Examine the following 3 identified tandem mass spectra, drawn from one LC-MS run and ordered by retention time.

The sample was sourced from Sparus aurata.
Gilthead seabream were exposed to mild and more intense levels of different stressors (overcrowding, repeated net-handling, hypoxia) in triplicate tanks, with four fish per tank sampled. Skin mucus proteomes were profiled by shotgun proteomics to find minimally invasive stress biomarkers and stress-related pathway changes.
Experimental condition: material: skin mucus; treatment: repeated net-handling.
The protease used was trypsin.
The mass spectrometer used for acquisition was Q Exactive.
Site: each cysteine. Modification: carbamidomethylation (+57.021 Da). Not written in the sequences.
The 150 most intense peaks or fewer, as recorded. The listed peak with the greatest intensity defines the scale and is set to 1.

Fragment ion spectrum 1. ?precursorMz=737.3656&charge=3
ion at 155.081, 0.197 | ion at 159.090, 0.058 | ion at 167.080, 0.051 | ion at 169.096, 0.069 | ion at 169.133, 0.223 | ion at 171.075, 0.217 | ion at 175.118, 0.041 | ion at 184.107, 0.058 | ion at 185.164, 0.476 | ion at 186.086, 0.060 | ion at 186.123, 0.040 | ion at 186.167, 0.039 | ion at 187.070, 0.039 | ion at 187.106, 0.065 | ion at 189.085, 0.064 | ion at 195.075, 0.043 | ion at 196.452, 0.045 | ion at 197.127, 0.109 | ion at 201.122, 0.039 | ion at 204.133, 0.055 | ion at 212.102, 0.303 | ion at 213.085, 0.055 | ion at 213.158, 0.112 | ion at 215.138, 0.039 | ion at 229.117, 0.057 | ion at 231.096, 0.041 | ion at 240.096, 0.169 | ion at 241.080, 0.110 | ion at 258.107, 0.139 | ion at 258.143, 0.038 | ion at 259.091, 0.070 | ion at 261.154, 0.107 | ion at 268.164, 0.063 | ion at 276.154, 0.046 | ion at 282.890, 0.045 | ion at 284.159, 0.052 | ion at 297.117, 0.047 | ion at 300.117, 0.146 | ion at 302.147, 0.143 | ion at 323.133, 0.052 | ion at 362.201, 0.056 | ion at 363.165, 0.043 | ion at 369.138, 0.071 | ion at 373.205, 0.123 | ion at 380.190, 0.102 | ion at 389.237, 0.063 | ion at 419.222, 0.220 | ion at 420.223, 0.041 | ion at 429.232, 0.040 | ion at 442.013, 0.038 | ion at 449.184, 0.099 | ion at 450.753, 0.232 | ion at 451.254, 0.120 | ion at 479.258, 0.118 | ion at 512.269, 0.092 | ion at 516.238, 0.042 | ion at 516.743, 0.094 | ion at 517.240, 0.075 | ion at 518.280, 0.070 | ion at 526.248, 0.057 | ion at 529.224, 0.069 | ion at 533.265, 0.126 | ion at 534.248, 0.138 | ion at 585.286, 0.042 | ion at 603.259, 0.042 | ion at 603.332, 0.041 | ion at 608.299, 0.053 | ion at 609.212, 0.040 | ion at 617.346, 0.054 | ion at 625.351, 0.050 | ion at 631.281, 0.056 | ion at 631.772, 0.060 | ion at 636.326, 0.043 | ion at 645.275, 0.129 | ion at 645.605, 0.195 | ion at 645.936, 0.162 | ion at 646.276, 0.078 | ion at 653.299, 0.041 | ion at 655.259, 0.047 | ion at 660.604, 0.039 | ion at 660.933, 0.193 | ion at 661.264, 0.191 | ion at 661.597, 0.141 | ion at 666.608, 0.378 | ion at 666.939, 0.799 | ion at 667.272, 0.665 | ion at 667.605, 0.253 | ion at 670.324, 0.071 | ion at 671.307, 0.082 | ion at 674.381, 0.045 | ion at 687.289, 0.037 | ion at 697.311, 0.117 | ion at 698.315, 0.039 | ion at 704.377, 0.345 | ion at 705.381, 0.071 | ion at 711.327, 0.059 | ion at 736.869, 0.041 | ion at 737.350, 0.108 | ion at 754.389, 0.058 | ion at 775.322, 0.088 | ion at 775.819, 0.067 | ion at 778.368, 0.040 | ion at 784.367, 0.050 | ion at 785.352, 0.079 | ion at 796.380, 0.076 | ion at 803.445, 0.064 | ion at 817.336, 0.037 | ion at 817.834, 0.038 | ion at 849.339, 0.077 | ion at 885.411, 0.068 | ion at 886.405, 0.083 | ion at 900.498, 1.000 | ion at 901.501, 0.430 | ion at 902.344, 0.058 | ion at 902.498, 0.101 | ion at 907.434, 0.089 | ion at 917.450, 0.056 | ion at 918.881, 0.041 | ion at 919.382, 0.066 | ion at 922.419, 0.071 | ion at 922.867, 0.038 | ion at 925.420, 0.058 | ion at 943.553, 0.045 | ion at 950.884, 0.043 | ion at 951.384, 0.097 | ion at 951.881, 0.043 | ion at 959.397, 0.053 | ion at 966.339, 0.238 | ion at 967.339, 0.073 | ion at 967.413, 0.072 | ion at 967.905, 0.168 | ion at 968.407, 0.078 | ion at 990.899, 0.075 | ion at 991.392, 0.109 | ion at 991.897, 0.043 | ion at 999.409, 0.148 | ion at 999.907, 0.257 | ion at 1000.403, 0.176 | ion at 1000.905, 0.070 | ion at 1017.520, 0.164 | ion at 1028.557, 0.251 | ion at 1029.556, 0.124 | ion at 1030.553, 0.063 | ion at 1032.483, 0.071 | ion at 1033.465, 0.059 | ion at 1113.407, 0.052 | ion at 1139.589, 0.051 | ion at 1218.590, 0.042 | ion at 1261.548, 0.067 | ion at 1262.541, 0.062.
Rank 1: STEPNPAVEEQGAPVSVELEK, 99%
Intensity explained: 28%
Fragment annotation:
mz,ion
276.15,y2
389.24,y3
518.28,y4
617.35,y5
704.38,y6
803.45,y7
900.50,y8
450.75,y8 2+
1028.56,y10
189.09,b2
529.22,b5
697.31,b7
796.38,b8
925.42,b9
258.14,y2-H2O
1139.59,y11-NH3
171.08,b2-H2O
300.12,b3-H2O
778.37,b8-H2O
268.16,int. PAV
284.16,int. PVS
380.19,int. PNPA
429.23,int. SVEL
479.26,int. PNPAV
512.27,int. PVSVE
526.25,int. PAVEE
608.30,int. PNPAVE
625.35,int. PVSVEL
451.25,y8 2+ isotope
698.32,b7 isotope
705.38,y6 isotope
901.50,y8 isotope
902.50,y8 2nd isotope
1029.56,y10 isotope
1030.55,y10 2nd isotope

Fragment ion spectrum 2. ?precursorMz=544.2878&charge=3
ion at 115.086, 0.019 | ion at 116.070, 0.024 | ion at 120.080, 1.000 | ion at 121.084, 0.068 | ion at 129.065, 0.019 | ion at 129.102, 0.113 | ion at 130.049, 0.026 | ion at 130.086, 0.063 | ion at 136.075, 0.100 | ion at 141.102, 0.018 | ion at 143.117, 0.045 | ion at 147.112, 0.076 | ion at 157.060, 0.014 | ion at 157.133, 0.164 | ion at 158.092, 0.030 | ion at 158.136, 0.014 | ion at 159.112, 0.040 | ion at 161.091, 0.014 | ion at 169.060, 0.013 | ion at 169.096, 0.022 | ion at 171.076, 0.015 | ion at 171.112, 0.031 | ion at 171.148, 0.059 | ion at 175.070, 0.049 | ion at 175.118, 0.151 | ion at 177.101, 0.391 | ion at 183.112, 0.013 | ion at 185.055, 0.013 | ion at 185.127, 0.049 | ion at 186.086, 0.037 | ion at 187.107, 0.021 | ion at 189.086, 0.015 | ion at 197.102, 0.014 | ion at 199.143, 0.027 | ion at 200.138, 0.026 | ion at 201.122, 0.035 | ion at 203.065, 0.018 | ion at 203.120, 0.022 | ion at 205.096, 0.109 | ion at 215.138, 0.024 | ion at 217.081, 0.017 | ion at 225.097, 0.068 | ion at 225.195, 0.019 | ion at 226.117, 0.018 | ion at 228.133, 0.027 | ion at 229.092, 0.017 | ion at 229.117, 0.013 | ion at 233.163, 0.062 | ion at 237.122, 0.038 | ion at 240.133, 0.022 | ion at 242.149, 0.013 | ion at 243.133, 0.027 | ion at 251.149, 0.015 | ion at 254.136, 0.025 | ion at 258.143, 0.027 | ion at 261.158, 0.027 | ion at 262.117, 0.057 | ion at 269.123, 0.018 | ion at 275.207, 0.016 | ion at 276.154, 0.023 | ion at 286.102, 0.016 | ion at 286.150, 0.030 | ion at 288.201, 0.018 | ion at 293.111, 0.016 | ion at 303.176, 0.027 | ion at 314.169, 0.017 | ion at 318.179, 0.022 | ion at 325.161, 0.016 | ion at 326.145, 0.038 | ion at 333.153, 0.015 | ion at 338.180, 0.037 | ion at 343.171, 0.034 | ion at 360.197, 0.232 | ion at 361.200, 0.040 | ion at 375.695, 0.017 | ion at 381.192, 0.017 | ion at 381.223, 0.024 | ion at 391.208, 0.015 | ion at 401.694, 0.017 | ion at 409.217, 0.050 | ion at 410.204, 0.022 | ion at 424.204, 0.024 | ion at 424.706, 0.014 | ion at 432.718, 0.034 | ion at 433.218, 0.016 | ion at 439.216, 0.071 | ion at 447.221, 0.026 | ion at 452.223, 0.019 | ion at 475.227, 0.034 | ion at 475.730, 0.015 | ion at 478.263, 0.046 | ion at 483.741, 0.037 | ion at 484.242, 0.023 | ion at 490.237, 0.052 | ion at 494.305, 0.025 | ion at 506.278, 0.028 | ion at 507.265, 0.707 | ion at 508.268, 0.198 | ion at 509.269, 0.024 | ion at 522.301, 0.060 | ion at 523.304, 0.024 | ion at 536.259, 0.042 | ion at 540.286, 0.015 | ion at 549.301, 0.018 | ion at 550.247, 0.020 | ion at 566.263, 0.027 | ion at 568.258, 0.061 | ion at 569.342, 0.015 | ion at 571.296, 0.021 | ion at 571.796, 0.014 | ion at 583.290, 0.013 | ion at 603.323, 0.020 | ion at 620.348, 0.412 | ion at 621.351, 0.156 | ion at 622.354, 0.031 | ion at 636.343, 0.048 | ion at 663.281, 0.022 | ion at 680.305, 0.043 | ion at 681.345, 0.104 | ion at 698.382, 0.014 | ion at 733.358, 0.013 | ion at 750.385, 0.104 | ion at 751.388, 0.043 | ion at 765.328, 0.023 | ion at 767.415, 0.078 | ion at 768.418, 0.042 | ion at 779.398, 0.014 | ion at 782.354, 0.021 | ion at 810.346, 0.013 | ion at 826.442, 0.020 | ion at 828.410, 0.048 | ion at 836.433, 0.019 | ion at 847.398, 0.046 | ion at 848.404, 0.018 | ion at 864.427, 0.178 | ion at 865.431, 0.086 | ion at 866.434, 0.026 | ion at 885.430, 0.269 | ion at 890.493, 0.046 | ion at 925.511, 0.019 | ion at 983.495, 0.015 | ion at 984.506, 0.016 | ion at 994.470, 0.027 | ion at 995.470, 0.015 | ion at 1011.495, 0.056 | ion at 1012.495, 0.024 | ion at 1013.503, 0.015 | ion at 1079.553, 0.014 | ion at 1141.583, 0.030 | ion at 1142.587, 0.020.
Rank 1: AISHLNNNFLFGQR, 99%
Intensity explained: 69%
Fragment annotation:
mz,ion
175.12,y1
303.18,y2
360.20,y3
507.27,y4
254.14,y4 2+
620.35,y5
767.42,y6
185.13,b2
409.22,b4
522.30,b5
636.34,b6
750.39,b7
375.70,b7 2+
864.43,b8
432.72,b8 2+
1011.50,b9
158.09,y1-NH3
286.15,y2-NH3
343.17,y3-NH3
490.24,y4-NH3
603.32,y5-NH3
391.21,b4-H2O
733.36,b7-NH3
847.40,b8-NH3
424.20,b8-NH3 2+
994.47,b9-NH3
157.13,a2
381.22,a4
494.31,a5
836.43,a8
983.50,a9
177.10,int. FG-CO
183.11,int. IS-H2O
186.09,int. GQ
197.10,int. SH-CO
200.14,int. LN-CO
201.12,int. IS
205.10,int. FG
225.10,int. SH
228.13,int. LN
229.09,int. NN
233.16,int. FL-CO
251.15,int. HL
261.16,int. FL
262.12,int. NF
318.18,int. LFG
333.15,int. FGQ
338.18,int. ISH
452.22,int. SHLN
120.08,immonium F
121.08,immonium F isotope
158.14,a2 isotope
361.20,y3 isotope
424.71,b8-NH3 2+ isotope
433.22,b8 2+ isotope
508.27,y4 isotope
509.27,y4 2nd isotope
523.30,b5 isotope
621.35,y5 isotope
622.35,y5 2nd isotope
751.39,b7 isotope
768.42,y6 isotope
848.40,b8-NH3 isotope
865.43,b8 isotope
866.43,b8 2nd isotope
984.51,a9 isotope
995.47,b9-NH3 isotope
1012.50,b9 isotope
1013.50,b9 2nd isotope
Probable co-eluting peptide: DSTSVSEVQEFFKK (3+), giving y1 147.11, b2 203.07, y2 275.21, y4 569.34, y5 698.38, y6 826.44, y7 925.51, y9 1141.58

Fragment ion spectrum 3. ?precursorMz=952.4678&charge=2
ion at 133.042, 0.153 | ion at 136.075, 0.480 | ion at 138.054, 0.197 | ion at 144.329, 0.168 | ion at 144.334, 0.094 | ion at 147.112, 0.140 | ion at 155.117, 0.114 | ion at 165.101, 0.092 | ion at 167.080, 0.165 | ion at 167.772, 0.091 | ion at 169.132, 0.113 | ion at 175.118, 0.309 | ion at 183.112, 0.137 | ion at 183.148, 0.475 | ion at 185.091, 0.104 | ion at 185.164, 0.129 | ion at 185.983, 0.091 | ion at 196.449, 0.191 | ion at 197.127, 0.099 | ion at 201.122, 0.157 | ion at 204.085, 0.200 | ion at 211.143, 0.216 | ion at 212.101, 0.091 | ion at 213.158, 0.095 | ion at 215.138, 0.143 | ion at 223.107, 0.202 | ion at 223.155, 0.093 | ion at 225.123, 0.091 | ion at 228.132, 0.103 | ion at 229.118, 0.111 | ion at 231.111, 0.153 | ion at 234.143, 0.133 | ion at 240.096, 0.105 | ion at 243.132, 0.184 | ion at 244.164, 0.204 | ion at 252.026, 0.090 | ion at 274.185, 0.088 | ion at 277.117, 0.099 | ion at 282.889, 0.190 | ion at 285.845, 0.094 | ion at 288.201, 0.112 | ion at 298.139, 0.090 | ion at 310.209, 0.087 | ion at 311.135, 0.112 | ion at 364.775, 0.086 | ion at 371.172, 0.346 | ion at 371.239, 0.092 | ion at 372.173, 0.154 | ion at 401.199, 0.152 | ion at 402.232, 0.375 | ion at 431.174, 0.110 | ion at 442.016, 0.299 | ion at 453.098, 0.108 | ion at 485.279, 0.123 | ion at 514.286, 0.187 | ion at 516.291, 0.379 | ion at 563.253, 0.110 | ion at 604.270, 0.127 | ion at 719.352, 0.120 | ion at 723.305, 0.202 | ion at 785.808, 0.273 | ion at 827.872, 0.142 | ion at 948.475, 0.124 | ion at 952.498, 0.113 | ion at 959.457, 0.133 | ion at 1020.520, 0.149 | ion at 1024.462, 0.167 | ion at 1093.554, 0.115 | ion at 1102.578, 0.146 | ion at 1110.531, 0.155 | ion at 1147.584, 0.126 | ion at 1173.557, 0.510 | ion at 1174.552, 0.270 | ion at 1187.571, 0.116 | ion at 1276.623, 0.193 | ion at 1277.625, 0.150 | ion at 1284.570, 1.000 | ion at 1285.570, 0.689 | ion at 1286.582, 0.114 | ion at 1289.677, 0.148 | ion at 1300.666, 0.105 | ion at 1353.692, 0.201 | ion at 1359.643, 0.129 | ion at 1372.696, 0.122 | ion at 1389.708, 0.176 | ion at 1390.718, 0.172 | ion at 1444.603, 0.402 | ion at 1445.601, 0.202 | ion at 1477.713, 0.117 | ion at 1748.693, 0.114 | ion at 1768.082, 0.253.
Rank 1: EFQQALDILDAEEPASK, 90%
Intensity explained: 13%
Fragment annotation:
mz,ion
147.11,y1
234.14,y2
402.23,y4
959.46,y9
1187.57,y11
1300.67,y12
277.12,b2
604.27,b5
1173.56,b10
1353.69,y13-H2O
1174.55,b10 isotope